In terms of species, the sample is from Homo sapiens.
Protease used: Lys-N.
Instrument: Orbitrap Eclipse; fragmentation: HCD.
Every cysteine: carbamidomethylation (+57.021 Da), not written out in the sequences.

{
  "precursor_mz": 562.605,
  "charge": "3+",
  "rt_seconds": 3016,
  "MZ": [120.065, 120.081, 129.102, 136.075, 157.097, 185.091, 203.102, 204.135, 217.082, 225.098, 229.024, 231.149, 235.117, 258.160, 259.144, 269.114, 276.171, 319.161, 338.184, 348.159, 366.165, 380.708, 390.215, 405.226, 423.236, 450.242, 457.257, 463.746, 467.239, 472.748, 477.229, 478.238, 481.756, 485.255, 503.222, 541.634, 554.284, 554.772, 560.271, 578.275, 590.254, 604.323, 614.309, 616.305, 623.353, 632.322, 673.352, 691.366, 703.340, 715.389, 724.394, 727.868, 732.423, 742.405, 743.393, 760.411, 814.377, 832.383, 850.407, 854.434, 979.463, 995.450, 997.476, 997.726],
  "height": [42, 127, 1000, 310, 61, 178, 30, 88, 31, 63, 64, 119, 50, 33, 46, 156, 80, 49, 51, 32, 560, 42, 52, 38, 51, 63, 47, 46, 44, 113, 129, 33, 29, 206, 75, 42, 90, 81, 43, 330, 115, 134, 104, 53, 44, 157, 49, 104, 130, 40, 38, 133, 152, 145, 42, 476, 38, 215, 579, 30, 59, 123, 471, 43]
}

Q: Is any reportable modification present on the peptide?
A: No reportable modification.

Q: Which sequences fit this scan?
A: {"KFNPETDYLTGTDGK": "99%"}

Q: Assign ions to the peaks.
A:
mz,ion
204.14,y2 +GK
319.16,y3 +D
477.23,y5 +GT
578.28,y6 +T
691.37,y7 +L
854.43,y8 +Y
276.17,b2 +KF
390.22,b3 +N
616.31,b5 +PE
832.38,b7 +TD
995.45,b8 +Y
554.77,b9 2+ +L
129.10,y1-H2O
560.27,y6-H2O
673.35,y7-H2O
258.16,b2-H2O
259.14,b2-NH3
814.38,b7-H2O
120.08,F immonium
136.08,Y immonium

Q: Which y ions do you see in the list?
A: y2, y3, y5, y6, y7 and y8.

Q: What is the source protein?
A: Aconitate hydratase, mitochondrial (ACO2, Q99798), residues 506 to 520.

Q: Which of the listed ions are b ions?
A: b2, b3, b5, b7, b8 and b9.

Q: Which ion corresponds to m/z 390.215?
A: m/z 390.215 = b3; the first 3 residues (KFN), charge 1+.